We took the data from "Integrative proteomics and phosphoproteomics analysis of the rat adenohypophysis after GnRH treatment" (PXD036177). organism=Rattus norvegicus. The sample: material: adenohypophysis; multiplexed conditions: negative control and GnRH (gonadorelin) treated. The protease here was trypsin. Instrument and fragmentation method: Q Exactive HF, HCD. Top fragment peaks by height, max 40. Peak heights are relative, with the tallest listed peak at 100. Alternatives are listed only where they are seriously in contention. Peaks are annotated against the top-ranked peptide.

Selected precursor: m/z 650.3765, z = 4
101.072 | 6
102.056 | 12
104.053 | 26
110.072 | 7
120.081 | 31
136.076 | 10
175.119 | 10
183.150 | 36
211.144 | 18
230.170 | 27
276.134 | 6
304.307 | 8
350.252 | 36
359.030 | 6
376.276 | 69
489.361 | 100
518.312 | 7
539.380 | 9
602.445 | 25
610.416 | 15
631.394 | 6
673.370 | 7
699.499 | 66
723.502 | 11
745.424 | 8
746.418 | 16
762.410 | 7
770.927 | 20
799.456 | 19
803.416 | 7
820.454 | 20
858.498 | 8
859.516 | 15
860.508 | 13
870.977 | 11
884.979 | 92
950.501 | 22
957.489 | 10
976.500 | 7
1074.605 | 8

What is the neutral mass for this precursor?
2597.477 Da, from (m/z − 1.00728) × 4.

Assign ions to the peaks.
y2 489.361, b14(2+) 884.979, y1 376.276, y4 699.499, y4(2+) 350.252, PI-28 internal 183.150, tag ion 230.170, immonium M 104.053, y3 602.445, b15(2+) 950.501, b12(2+) 770.927, b13(2+) 820.454, PI internal 211.144, b4 610.416, immonium E 102.056, b5 723.502, b3 539.380, b12-17(2+) 762.410

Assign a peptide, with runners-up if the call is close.
(tmt)-PLVALLDGRDC(cam)TVEMPILK(tmt)
Certainty: 0.99
Also possible: none close